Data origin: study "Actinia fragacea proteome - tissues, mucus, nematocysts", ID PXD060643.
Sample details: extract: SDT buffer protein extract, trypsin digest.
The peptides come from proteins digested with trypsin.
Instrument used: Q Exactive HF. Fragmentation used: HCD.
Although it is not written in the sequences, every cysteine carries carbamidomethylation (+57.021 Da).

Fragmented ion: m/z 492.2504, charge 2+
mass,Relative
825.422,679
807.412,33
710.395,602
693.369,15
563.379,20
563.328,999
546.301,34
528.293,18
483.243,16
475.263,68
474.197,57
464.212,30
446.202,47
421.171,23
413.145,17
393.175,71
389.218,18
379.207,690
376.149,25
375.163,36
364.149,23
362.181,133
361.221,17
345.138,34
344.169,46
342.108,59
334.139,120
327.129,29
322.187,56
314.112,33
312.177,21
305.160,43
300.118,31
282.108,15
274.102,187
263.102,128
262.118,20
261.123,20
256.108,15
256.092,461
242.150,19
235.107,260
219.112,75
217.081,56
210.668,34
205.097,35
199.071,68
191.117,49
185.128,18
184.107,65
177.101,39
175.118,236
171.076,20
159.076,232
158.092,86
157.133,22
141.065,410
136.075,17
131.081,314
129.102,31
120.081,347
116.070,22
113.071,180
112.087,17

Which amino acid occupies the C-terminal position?
Arginine, i.e. R.

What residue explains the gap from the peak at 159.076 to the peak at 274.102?
A residue mass of 115.027, that of aspartate (D), matches the observed gap of 115.026.

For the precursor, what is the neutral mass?
Neutral mass: 982.486 Da; formula: (m/z − 1.00728) × 2.

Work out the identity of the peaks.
{"563.328": "y5+", "379.207": "y3+", "825.422": "y7+", "710.395": "y6+", "256.092": "b3-H2O+", "141.065": "b2-H2O+", "120.081": "imm. F", "131.081": "a2+", "235.107": "internal DF-CO", "175.118": "y1+", "159.076": "b2+", "274.102": "b3+", "362.181": "y3-NH3+", "263.102": "internal DF", "334.139": "internal DFA", "158.092": "y1-NH3+", "219.112": "internal FA", "393.175": "a4+", "475.263": "y4-NH3+", "199.071": "internal TD-H2O", "474.197": "b5-H2O+", "217.081": "internal TD", "322.187": "y2+", "191.117": "internal FA-CO", "305.160": "y2-NH3+", "177.101": "internal GF-CO", "205.097": "internal GF", "546.301": "y5-NH3+", "807.412": "y7-H2O+", "364.149": "internal TDF", "421.171": "b4+", "157.133": "internal AI-CO", "242.150": "internal AIG", "389.218": "internal FAIG", "185.128": "internal AI", "112.087": "imm. R-NH3", "483.243": "p-H2O++", "693.369": "y6-NH3+"}

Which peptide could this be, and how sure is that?
GTDFAIGFR
Estimated confidence: high

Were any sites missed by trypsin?
Count: 0.